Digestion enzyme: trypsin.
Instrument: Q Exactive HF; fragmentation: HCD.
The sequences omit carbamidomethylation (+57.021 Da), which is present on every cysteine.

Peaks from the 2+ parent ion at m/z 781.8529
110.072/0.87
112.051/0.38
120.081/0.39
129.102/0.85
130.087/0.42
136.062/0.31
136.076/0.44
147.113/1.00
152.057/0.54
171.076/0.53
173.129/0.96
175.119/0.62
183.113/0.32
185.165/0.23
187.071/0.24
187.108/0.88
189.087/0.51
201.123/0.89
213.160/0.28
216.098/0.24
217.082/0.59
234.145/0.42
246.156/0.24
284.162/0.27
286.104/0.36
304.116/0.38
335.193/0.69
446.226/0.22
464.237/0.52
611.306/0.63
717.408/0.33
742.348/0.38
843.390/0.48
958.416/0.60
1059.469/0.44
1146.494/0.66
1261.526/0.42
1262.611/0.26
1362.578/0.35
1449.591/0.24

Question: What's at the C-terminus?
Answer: Lysine, K.

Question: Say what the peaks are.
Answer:
147.11	y1 +K
234.15	y2 +S
335.19	y3 +T
464.24	y4 +E
611.31	y5 +F
742.35	y6 +M
843.39	y7 +T
958.42	y8 +D
1059.47	y9 +T
1146.49	y10 +S
1261.53	y11 +D
1362.58	y12 +T
1449.59	y13 +S
201.12	b2 +LS
129.10	y1-18
130.09	y1-17
446.23	y4-18
183.11	b2-18
284.16	b3-18
173.13	a2
171.08	internal ST-18
189.09	internal ST
217.08	internal TD
286.10	internal STD-18
304.12	internal STD
120.08	Imm-F

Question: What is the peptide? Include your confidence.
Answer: LSTDSTDTMFETSK
Chance of being right: 0.99

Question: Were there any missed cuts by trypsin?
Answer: No, none.

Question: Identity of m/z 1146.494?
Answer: Peak at m/z 1146.494, assigned y10: the last 10 residues (STDTMFETSK), charge 1+.

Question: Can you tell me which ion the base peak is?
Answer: m/z 147.113 corresponds to y1, i.e. the last residue (K), charge 1+.